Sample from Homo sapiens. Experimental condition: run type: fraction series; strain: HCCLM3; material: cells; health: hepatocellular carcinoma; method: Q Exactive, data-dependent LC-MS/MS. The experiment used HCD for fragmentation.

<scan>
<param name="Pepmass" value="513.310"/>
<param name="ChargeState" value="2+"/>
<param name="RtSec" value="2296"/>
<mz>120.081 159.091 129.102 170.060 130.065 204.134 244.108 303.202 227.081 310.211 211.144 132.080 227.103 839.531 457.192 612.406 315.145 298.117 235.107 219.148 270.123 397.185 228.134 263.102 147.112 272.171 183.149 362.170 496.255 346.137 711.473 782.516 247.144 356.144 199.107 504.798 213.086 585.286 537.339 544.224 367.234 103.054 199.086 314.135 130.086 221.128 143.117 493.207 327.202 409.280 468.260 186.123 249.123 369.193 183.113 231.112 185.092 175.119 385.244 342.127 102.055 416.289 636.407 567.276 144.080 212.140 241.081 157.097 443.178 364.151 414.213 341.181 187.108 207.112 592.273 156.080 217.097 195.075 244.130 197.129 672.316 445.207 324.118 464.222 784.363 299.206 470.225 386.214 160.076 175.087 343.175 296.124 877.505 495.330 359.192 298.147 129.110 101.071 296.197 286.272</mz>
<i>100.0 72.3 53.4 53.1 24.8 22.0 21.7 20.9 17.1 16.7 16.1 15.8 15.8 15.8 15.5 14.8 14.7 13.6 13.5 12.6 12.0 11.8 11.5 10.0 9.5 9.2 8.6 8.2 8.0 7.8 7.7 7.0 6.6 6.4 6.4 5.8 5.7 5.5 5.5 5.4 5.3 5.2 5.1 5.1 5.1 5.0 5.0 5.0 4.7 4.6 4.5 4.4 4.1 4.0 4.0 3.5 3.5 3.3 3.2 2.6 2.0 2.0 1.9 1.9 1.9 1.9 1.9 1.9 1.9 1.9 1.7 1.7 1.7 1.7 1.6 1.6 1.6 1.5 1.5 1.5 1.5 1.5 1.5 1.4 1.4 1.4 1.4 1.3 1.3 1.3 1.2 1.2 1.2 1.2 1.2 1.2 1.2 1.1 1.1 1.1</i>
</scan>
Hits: {"WGAVVPLVGK": "very strong"}
Mods: none
Monoisotopic mass: 1024.6070 Da
Bond coverage: 8 of 9
Source protein: CYFIP-related Rac1 interactor B (CYRIB, Q9NUQ9)
Order not fixed by the main ion series: V5-P6
Fragment assignments: 129.102 = y1-H2O, 130.086 = y1-NH3, 147.112 = y1, 159.091 = imm W, 186.123 = y2-H2O, 187.108 = y2-NH3, 204.134 = y2, 228.134 = int GAV, 244.108 = b2, 296.197 = int VVP, 303.202 = y3, 310.211 = int VPL, 315.145 = b3, 327.202 = int GAVV, 367.234 = int AVVP, 409.280 = int VVPL, 414.213 = b4, 416.289 = y4, 504.798 = precursor-NH3++, 612.406 = y6, 711.473 = y7, 782.516 = y8, 839.531 = y9